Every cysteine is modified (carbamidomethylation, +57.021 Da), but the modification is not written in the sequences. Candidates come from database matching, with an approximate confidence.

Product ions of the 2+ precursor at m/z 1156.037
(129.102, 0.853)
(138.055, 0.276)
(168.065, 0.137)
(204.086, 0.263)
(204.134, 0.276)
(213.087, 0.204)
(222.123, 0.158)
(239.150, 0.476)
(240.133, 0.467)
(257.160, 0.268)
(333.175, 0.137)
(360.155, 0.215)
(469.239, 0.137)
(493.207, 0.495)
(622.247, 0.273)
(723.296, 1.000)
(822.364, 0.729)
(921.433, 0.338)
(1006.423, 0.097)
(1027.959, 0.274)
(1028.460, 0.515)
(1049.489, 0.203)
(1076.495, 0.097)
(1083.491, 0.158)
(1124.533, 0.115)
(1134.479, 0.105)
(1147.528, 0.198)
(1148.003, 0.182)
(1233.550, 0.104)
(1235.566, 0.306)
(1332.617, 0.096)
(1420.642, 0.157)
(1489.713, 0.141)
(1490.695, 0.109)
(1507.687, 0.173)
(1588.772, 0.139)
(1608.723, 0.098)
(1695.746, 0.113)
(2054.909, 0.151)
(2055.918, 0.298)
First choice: KQPDFSTSGQWQVVTECEGK
Confidence: 0.99
PTMs: only the fixed ones; Monoisotopic mass: 2310.0587 Da; Share of listed intensity explained: 83%; Cleavages seen: 15 of 19; Residues whose order the peaks leave open: K1-Q2, P3-D4, G9-Q10, G19-K20
Fragment ions:
(129.102, 0.853) y1-H2O
(138.055, 0.276) ?
(168.065, 0.137) ?
(204.086, 0.263) ?
(204.134, 0.276) y2
(213.087, 0.204) int PD
(222.123, 0.158) ?
(239.150, 0.476) b2-H2O
(240.133, 0.467) b2-NH3
(257.160, 0.268) b2
(333.175, 0.137) y3
(360.155, 0.215) int PDF
(469.239, 0.137) b4
(493.207, 0.495) y4
(622.247, 0.273) y5
(723.296, 1.000) y6
(822.364, 0.729) y7
(921.433, 0.338) y8
(1006.423, 0.097) ?
(1027.959, 0.274) y18(2+)
(1028.460, 0.515) y18(2+)+i
(1049.489, 0.203) y9
(1076.495, 0.097) b10
(1083.491, 0.158) ?
(1124.533, 0.115) ?
(1134.479, 0.105) ?
(1147.528, 0.198) precursor-NH3(2+)
(1148.003, 0.182) ?
(1233.550, 0.104) ?
(1235.566, 0.306) y10
(1332.617, 0.096) ?
(1420.642, 0.157) y12
(1489.713, 0.141) b13
(1490.695, 0.109) ?
(1507.687, 0.173) y13
(1588.772, 0.139) b14
(1608.723, 0.098) y14
(1695.746, 0.113) y15
(2054.909, 0.151) y18
(2055.918, 0.298) y18+i

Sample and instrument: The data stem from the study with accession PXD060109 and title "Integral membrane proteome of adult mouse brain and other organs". Biological source: Mus musculus. Sample conditions: genotype: wild type; material: bladder; extract: integral membrane fraction (carbonate-extracted); time: adult. Enzyme used for proteolysis: trypsin.